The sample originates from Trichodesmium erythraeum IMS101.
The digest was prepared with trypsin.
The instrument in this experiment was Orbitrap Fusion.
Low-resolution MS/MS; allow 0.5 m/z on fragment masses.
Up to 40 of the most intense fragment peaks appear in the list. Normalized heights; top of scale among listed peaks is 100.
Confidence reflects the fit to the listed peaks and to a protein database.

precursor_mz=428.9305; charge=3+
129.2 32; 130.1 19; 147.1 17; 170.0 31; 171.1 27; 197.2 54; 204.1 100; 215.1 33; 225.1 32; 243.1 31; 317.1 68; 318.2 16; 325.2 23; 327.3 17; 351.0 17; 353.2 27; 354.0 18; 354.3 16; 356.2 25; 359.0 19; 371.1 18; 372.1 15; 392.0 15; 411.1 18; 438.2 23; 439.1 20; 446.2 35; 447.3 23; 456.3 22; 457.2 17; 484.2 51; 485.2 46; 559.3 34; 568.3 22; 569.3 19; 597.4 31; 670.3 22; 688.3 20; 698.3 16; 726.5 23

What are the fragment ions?
- y2, 204.1
- y3, 317.1
- b4, 484.2
- y4, 446.2
- y5, 559.3
- b2-17, 225.1
- b4^2, 243.1
- b5, 597.4
- b3-18, 353.2
- b6, 726.5
- y6-18, 670.3
- a4, 456.3
- y6, 688.3
- b3, 371.1
- y1, 147.1

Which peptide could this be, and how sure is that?
- KIELLEIELGK (near certain)

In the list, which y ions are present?
y1, y2, y3, y4, y5 and y6.

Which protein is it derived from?
Glycosyl transferase, group 1 (Tery_1360, Q116A2), residues 334 to 344.

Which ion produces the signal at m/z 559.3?
Ion: y5. m/z: 559.3. Corresponds to the last 5 residues (IELGK), charge 1+.